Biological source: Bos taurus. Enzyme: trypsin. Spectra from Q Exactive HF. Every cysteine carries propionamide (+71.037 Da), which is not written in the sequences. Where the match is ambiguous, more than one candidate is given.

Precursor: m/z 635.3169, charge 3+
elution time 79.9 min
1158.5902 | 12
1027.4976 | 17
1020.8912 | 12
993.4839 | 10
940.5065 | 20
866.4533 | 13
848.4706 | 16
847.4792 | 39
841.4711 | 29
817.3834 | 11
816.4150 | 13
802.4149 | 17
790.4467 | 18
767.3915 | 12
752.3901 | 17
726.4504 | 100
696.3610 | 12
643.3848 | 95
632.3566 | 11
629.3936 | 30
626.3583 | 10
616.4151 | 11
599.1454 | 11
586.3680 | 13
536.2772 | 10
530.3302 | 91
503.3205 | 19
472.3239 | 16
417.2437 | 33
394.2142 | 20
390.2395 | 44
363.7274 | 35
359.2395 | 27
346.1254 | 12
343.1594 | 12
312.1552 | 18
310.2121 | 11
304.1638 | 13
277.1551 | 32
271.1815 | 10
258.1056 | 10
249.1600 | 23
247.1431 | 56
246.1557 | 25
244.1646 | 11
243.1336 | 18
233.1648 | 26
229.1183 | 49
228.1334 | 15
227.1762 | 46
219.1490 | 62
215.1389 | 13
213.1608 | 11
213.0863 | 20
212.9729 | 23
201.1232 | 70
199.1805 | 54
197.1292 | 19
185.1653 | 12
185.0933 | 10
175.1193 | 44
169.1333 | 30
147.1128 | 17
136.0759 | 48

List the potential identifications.
- YVFITGCDSGFGNLLAR (confidence 99%)

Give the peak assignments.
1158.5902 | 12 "?"
1027.4976 | 17 "?"
1020.8912 | 12 "?"
993.4839 | 10 "?"
940.5065 | 20 "?"
866.4533 | 13 "?"
848.4706 | 16 "?"
847.4792 | 39 "y8"
841.4711 | 29 "?"
817.3834 | 11 "?"
816.4150 | 13 "?"
802.4149 | 17 "?"
790.4467 | 18 "y7"
767.3915 | 12 "?"
752.3901 | 17 "?"
726.4504 | 100 "?"
696.3610 | 12 "?"
643.3848 | 95 "y6"
632.3566 | 11 "?"
629.3936 | 30 "?"
626.3583 | 10 "y6-NH3"
616.4151 | 11 "?"
599.1454 | 11 "?"
586.3680 | 13 "y5"
536.2772 | 10 "?"
530.3302 | 91 "?"
503.3205 | 19 "?"
472.3239 | 16 "y4"
417.2437 | 33 "?"
394.2142 | 20 "?"
390.2395 | 44 "?"
363.7274 | 35 "?"
359.2395 | 27 "y3"
346.1254 | 12 "?"
343.1594 | 12 "?"
312.1552 | 18 "?"
310.2121 | 11 "?"
304.1638 | 13 "?"
277.1551 | 32 "?"
271.1815 | 10 "?"
258.1056 | 10 "?"
249.1600 | 23 "?"
247.1431 | 56 "?"
246.1557 | 25 "y2"
244.1646 | 11 "?"
243.1336 | 18 "?"
233.1648 | 26 "?"
229.1183 | 49 "?"
228.1334 | 15 "?"
227.1762 | 46 "?"
219.1490 | 62 "?"
215.1389 | 13 "?"
213.1608 | 11 "?"
213.0863 | 20 "?"
212.9729 | 23 "?"
201.1232 | 70 "?"
199.1805 | 54 "?"
197.1292 | 19 "?"
185.1653 | 12 "?"
185.0933 | 10 "?"
175.1193 | 44 "y1"
169.1333 | 30 "?"
147.1128 | 17 "?"
136.0759 | 48 "Y immonium"

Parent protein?
Short-chain dehydrogenase/reductase family 9C member 7 (SDR9C7, A4IFM3), residues 27 to 43.

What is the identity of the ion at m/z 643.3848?
Identity of m/z 643.3848: y6 - the last 6 residues (GNLLAR), charge 1+.

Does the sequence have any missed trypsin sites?
Missed sites: 0.

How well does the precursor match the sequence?
Referenced to the computed m/z of 635.3172, the error is -0.5 ppm.